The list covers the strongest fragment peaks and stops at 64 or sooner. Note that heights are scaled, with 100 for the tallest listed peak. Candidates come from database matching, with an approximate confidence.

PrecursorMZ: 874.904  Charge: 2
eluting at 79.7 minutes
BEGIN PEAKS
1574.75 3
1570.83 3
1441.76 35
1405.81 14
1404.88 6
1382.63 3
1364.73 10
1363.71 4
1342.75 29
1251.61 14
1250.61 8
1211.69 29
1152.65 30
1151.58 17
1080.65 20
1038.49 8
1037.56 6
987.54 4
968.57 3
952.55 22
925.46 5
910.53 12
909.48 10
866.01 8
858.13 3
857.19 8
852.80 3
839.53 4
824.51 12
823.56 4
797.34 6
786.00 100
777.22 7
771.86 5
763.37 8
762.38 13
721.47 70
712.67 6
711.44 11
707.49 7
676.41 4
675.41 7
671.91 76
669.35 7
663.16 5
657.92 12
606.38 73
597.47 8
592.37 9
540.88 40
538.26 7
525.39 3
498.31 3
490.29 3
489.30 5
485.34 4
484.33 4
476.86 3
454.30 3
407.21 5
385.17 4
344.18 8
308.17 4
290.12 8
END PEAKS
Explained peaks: 290.12 -> y2-H2O, 308.17 -> y2, 407.21 -> y3, 454.30 -> b2, 476.86 -> b7++, 525.39 -> b3, 538.26 -> y4, 540.88 -> b8++, 597.47 -> b9-H2O++, 606.38 -> b9++, 669.35 -> y5, 671.91 -> b10++, 711.44 -> b5, 721.47 -> b11++, 786.00 -> b12++, 797.34 -> y6, 824.51 -> b6, 866.01 -> prec-H2O++, 925.46 -> y7, 952.55 -> b7, 1038.49 -> y8, 1080.65 -> b8, 1211.69 -> b9, 1342.75 -> b10, 1364.73 -> y12-H2O, 1382.63 -> y12, 1441.76 -> b11, 1570.83 -> b12
Potential peptides:
* [TMT6plex]-HSAGELQQMMVEC[Carbamidomethyl] [99%]
Modified residues: a TMT 6/10/11-plex tag on the N-terminus and carbamidomethylation on C13 | Chemical formula: C68[13C]4H118N19[15N]O24S3 | Matched intensity: 70% | Cleavages seen: 11 of 12 | Protein: Carnitine O-palmitoyltransferase 2, mitochondrial (CPT2, P23786) | Protein positions: 523-535 | Stretches of unproven order: G4-E5

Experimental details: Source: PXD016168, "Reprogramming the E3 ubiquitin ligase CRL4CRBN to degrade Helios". The analysed material came from Homo sapiens. The sample: run type: fraction series; strain: Jurkat; material: cells; health: T-cell acute lymphoblastic leukemia cell line; time: 4 hours; tmt channels: vehicle (DMSO) x3, ALV1 1 µM, ALV2 1 µM; fraction: 13. Protein cleavage by trypsin. The measurements used Orbitrap Fusion Lumos as the mass spectrometer and CID for fragmentation. Fragment masses are of low resolution, good to about 0.5 m/z.